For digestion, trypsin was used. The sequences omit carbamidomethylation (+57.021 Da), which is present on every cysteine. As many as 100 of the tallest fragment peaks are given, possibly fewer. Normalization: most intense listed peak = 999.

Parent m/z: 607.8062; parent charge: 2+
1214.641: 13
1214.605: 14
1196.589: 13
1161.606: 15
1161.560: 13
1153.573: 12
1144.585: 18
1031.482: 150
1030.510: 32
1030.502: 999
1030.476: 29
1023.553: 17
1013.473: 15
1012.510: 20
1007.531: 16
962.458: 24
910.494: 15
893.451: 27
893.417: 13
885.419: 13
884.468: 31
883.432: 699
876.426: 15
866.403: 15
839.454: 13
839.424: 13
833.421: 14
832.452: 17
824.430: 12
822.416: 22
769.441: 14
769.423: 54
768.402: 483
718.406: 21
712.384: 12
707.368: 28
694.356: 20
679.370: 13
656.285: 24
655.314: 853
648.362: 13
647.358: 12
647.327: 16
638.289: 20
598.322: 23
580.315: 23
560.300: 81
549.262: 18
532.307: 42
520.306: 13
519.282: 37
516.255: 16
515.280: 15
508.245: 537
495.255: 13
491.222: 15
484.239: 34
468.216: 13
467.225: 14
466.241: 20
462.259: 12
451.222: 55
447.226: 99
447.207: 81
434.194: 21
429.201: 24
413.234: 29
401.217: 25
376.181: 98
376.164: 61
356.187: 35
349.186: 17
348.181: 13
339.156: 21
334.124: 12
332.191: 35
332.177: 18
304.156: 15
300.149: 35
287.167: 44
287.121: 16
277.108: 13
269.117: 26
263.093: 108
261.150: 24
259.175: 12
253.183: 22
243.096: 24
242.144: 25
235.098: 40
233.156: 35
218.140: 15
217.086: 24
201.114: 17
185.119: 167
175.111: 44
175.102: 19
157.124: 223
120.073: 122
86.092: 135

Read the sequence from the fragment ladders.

The precursor m/z of 607.8062 at charge 2+ translates to a neutral mass of 1213.598 Da.

y series, C-terminal residue first, counted from water plus a proton (19.018):
y2 304.156: +285.138 = perhaps E + R, or V + W (order unknown)
y3 451.222: +147.066 = F
y4 508.245: +57.023 = G
y5 655.314: +147.069 = F
y6 768.402: +113.088 = L/I
y7 883.432: +115.030 = D
y8 1030.502: +147.070 = F
Spacing between the final y ion and MH+: 184.10 = perhaps A + L/I, or P + S (order unknown)

Beginning at a proton (1.007), read the b ions from the N-terminus:
b ion 332.191: +331.184 = residues left unassigned
b ion 447.226: +115.035 = D
b ion 560.300: +113.074 = L/I
b ion 707.368: +147.068 = F

What the steps support is [gap 184.10]FDLFGF[gap 285.138]; they leave the rest open. Mass does not tell L from I, so L stands for either.

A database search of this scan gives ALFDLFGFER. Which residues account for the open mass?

184.10 Da is AL, whose residues add up to 184.121.
285.138 Da is ER, whose residues add up to 285.144.
Calculated mass 1213.613 Da; observed 1213.598 Da.

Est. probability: 0.99
Peaks accounted for: y2+ = 304.156, y3+ = 451.222, y4+ = 508.245, y5+ = 655.314, y6+ = 768.402, y7+ = 883.432, y8+ = 1030.502, b3+ = 332.191, b4+ = 447.226, b5+ = 560.300, b6+ = 707.368, y3-NH3+ = 434.194, y4-NH3+ = 491.222, y5-NH3+ = 638.289, y6-NH3++ = 376.181, y7-NH3+ = 866.403, y8-NH3+ = 1013.473, b4-H2O+ = 429.201, b8-H2O+ = 893.451, a5+ = 532.307, a6+ = 679.370, precursor+ = 1214.605